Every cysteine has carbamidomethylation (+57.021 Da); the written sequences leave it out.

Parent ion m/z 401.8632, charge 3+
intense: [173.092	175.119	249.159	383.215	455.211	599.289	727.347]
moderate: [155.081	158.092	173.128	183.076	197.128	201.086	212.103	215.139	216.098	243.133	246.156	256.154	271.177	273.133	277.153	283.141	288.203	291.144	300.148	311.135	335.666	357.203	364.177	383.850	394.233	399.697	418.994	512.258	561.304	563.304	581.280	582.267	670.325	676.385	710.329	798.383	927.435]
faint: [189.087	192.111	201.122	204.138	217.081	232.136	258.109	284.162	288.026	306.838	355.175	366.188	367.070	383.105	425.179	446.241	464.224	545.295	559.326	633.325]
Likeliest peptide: YIEAGASEHAR, probability 0.99
Calculated mass: 1202.5680 Da | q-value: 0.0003 | Order not fixed by the main ion series: Y1-I2
Fragment annotation: 249.159 = a2; 727.347 = y7; 599.289 = y5; 175.119 = y1; 383.215 = y3; 455.211 = y9-H2O²⁺; 173.092 = int. EA-CO; 798.383 = y8; 364.177 = y7²⁺; 512.258 = y4; 246.156 = y2; 183.076 = int. EA-H2O; 399.697 = y8²⁺; 670.325 = y6; 300.148 = y5²⁺; 215.139 = int. IE-CO; 335.666 = y6²⁺; 243.133 = int. IE; 201.086 = int. EA; 277.153 = b2; 927.435 = y9; 581.280 = y5-H2O; 582.267 = y5-NH3; 291.144 = y5-H2O²⁺; 216.098 = int. GAS; 158.092 = y1-NH3; 355.175 = y7-H2O²⁺; 192.111 = y3²⁺; 258.109 = int. EAG; 189.087 = int. SE-CO; 366.188 = y3-NH3; 217.081 = int. SE; 425.179 = int. ASEH

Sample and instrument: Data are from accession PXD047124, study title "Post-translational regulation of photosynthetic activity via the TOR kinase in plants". The biological material was derived from Nicotiana benthamiana. Experimental condition: material: leaf; treatment: biotin labelling; time: 30 min; extract: streptavidin enrichment of biotinylated proteins. Proteolytic enzyme: trypsin. MS instrument: Q Exactive | fragmentation: HCD.